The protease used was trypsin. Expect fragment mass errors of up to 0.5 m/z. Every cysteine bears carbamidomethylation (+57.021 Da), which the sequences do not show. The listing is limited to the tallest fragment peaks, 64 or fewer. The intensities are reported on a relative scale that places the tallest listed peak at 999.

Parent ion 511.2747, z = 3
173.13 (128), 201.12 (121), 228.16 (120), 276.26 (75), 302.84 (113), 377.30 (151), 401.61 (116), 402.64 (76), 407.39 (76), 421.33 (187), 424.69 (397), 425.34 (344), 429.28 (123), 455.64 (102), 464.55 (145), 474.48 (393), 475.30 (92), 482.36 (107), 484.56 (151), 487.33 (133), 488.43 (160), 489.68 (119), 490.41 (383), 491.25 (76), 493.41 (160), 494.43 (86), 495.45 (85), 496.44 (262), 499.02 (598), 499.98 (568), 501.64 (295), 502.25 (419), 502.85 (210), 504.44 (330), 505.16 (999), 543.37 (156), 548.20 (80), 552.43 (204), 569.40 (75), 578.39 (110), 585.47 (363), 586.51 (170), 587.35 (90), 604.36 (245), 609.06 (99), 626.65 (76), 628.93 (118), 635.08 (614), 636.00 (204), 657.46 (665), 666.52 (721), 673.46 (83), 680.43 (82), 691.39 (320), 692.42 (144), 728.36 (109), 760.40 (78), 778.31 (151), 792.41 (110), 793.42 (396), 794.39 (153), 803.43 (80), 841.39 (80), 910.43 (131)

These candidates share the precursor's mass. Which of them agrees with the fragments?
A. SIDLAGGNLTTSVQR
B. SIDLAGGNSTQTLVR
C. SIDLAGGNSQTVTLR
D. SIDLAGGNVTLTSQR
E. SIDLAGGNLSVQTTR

Candidate E. Matched b and y ion counts: 13 for A, 9 for B, 9 for C, 12 for D and 16 for E.

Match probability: 99%
Fragment ions:
- 173.13: a2
- 201.12: b2
- 276.26: y2
- 302.84: y5 2+
- 377.30: y3
- 421.33: b9 2+
- 429.28: b4
- 488.43: y9 2+
- 505.16: y4
- 552.43: y11 2+
- 569.40: b12-H2O 2+
- 578.39: b12 2+
- 604.36: y5
- 609.06: y12 2+
- 628.93: b13 2+
- 666.52: y13 2+
- 691.39: y6
- 692.42: y6 13C
- 728.36: b8
- 841.39: b9